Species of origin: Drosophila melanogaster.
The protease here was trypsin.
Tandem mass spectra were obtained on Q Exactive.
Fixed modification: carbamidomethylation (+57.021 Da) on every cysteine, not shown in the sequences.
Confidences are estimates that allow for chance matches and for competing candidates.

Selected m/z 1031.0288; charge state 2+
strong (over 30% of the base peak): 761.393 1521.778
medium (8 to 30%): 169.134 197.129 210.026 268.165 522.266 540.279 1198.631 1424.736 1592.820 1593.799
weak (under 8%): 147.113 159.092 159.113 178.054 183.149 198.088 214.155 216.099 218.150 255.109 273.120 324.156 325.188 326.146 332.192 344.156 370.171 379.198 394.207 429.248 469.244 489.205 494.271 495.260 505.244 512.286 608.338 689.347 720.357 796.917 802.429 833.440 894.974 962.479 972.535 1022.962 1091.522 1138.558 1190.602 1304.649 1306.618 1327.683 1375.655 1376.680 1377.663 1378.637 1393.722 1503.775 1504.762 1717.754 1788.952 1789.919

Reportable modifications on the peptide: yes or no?
Modifications to report: none.

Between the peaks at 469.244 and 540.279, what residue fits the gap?
Delta = 71.035; match: alanine (A) (residue mass 71.037).

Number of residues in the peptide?
The peptide has 20 residues.

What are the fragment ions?
147.113  y_1
218.150  y_2
332.192  y_3
689.347  y_6
802.429  y_7
972.535  y_9
1198.631  y_11
1327.683  y_12
1424.736  y_13
1521.778  y_14
761.393  y_14²⁺
1592.820  y_15
796.917  y_15²⁺
1788.952  y_17
894.974  y_17²⁺
273.120  b_3
370.171  b_4
469.244  b_5
540.279  b_6
1503.775  y_14-H2O
1504.762  y_14-NH3
255.109  b_3-H2O
522.266  b_6-H2O
512.286  a_6
169.134  int. PV-CO
197.129  int. PV
198.088  int. SQ-H2O
216.099  int. SQ
268.165  int. PVA
324.156  int. PPE
325.188  int. QPV

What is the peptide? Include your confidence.
GSQPVAPPEPEAVIEEVNAK [99%]

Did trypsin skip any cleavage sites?
It has none.